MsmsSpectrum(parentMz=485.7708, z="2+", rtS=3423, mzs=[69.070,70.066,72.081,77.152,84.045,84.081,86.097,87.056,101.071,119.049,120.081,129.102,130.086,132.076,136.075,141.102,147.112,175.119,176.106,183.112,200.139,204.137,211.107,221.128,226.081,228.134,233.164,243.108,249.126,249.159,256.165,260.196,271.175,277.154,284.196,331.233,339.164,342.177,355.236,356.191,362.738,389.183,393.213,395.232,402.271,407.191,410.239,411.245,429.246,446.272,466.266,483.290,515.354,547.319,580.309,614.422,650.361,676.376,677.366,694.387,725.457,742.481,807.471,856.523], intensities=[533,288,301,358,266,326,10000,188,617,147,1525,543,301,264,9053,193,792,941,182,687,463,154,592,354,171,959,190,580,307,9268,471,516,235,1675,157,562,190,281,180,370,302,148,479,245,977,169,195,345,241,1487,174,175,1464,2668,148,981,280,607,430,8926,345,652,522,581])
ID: YLFTGTIR
Estimated confidence: tentative
Other possibilities: YIFTGTIR - tentative
Leucine and isoleucine cannot be told apart here.
Precursor neutral mass: 969.527 Da
Annotated peaks (top candidate): 86.10 imm(L/I) | 120.08 imm(F) | 136.08 imm(Y) | 175.12 y1 | 249.16 a2 | 271.18 y2-NH3 | 277.15 b2 | 395.23 y7-H2O++ | 407.19 FTGT internal | 429.25 y4-NH3 | 446.27 y4 | 547.32 y5 | 676.38 y6-H2O | 677.37 y6-NH3 | 694.39 y6 | 807.47 y7
Looks chimeric with: INQVLAALK [z=2] - 147.11 y1 | 228.13 b2 | 260.20 y2 | 331.23 y3 | 356.19 b3 | 402.27 y4 | 515.35 y5 | 614.42 y6 | 742.48 y7 | 856.52 y8

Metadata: Sample species: Segatella baroniae B14. Protein cleavage by trypsin. The spectra come from Q Exactive HF, and fragmentation was by HCD.